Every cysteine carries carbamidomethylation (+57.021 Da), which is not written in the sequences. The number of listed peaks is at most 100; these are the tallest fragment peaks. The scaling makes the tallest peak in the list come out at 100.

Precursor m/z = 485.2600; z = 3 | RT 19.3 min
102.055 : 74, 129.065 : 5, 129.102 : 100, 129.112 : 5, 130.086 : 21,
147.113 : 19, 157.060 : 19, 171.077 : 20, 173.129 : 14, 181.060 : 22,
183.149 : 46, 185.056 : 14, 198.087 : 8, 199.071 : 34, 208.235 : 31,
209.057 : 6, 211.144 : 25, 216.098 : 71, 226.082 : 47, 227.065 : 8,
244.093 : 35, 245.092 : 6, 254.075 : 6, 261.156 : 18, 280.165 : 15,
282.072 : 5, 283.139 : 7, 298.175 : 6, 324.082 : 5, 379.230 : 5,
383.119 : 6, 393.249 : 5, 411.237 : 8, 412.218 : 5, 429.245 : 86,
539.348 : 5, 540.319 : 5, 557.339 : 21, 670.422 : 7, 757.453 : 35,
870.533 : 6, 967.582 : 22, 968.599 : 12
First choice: NENEPLSIKPANK
Assignment confidence: very high, 99%
Modifications: none
Elemental formula: C62H104N18O22
Intensity explained: 74%
Cleavages seen: 9 of 12
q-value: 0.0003
From protein: Venom protein (A0A646QEL4)
Protein positions: 58-70
Observed mass: 1452.758 Da
Annotation: 102.055: E immonium | 129.102: y1-H2O | 130.086: y1-NH3 | 147.113: y1 | 183.149: internal PL-CO | 211.144: internal PL | 216.098: a2 | 226.082: b2-H2O | 227.065: b2-NH3 | 244.093: b2 | 261.156: y2 | 280.165: internal PLS-H2O | 283.139: internal PAN | 298.175: internal PLS | 379.230: y7^2 | 412.218: y4-NH3 | 429.245: y4 | 540.319: y5-NH3 | 557.339: y5 | 670.422: y6 | 757.453: y7 | 870.533: y8 | 967.582: y9

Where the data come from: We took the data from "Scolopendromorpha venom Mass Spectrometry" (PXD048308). Sample details: organism: Hemiscolopendra marginata; material: whole venom; extract: tryptic digest with spiked E. coli protein standards. Proteolysis was carried out with trypsin. For these measurements the instrument was Q Exactive HF.